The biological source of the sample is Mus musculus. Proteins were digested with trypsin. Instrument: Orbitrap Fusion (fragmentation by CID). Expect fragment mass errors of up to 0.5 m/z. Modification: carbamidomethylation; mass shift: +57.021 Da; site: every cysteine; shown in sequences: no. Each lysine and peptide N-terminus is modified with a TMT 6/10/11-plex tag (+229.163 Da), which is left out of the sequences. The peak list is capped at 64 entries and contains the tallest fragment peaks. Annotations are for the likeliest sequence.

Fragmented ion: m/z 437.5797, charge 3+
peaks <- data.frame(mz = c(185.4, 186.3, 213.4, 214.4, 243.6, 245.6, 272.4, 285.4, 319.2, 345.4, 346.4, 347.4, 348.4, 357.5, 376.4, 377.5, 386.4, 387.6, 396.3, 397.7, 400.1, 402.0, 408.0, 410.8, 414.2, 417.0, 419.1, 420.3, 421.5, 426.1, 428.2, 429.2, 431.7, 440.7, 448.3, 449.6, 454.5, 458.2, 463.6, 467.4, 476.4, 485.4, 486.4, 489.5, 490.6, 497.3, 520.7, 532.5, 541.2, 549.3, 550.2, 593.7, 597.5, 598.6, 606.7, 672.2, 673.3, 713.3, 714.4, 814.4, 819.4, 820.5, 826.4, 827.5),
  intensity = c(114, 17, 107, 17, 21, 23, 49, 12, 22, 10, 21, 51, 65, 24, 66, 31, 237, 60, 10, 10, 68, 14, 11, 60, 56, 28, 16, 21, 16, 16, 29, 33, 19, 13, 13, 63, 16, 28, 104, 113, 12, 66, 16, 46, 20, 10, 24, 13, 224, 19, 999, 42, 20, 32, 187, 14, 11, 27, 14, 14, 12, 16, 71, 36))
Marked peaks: 272.4 (y2) | 597.5 (b3-H2O) | 386.4 (y4 or b1) | 463.6 (b6 2+ or y9 2+)
Interpretation: RNDRGPGGPR
Posterior probability: 0.50